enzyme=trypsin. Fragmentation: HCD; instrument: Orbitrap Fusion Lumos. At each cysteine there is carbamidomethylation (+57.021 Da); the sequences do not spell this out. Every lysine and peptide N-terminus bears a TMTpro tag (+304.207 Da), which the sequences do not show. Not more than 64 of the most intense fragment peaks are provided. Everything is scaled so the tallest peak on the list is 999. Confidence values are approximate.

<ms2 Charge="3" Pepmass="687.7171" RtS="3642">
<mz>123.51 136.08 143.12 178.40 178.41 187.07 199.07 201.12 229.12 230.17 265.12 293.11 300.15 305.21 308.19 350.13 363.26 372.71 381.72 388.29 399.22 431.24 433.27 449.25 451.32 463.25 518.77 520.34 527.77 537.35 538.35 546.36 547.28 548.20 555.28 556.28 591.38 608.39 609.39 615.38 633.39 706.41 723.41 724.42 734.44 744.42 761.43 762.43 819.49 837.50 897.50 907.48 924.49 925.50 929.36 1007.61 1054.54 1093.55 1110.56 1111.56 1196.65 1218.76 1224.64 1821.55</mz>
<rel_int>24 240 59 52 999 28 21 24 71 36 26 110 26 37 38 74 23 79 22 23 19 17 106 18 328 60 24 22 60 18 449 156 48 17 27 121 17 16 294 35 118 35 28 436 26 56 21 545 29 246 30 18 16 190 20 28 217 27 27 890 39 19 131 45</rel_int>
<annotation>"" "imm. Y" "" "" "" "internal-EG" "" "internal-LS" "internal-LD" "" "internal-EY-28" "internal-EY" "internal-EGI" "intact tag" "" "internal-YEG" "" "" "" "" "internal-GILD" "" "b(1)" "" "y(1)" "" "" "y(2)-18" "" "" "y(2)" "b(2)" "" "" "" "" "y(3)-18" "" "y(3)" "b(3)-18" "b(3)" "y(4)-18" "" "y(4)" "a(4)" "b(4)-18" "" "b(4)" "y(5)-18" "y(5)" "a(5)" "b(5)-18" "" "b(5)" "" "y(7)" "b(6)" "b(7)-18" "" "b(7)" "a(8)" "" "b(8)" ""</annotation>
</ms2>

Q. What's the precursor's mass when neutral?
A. 2060.129 Da, from (m/z − 1.00728) × 3.

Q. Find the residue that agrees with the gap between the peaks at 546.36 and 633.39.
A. Between the peaks lies a gap of 87.03, matching serine (S), for which the residue mass is 87.03.

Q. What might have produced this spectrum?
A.
1. QLSEYEGILDASK (confidence 0.99)

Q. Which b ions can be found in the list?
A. b1, b2, b3, b4, b5, b6, b7 and b8.

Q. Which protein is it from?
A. Protein phosphatase Slingshot homolog 1 (SSH1, Q8WYL5), residues 439 to 451.